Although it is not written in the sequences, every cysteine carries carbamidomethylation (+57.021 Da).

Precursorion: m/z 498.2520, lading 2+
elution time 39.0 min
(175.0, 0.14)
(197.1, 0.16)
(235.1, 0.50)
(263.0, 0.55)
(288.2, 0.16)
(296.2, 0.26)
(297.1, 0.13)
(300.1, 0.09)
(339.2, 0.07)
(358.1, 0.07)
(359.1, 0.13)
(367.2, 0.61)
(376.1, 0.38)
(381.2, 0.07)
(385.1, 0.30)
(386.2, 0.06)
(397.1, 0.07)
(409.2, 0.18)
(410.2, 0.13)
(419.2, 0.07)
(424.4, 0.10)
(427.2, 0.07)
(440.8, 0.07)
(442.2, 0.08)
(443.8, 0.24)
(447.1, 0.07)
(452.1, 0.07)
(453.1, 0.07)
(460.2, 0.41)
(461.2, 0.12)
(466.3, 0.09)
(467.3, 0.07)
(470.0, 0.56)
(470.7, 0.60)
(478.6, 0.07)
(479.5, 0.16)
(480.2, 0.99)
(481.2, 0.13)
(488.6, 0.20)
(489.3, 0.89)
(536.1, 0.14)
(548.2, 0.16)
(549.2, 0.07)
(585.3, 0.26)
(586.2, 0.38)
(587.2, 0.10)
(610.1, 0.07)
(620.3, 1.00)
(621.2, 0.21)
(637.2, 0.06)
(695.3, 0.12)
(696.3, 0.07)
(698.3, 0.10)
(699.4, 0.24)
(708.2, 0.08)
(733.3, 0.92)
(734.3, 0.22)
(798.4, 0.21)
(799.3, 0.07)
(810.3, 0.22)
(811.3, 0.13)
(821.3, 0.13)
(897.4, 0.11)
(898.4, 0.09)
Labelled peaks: 175.0 y1; 235.1 a2; 263.0 b2; 288.2 y2; 358.1 b3-18; 359.1 y3; 367.2 y6^2; 376.1 b3; 440.8 y7^2; 442.2 y4-18; 460.2 y4; 461.2 y4 M+1; 489.3 p-18^2; 536.1 b4; 620.3 y5; 621.2 y5 M+1; 637.2 b5; 708.2 b6; 733.3 y6; 734.3 y6 M+1; 821.3 b7
Best match: DFLCTALR (confidence 0.99)
Modifications: only the fixed ones; Elemental formula: C43H70N12O13S; Calculated monoisotopic mass: 994.4906 Da; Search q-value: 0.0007

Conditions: Conditions of this sample: run type: standard; material: synthetic tryptic peptide pool. The instrument in this experiment was Orbitrap Fusion ETD; ions were fragmented by CID. MS2 resolution: low (0.5 m/z tolerance). The sample consists of synthetic peptides.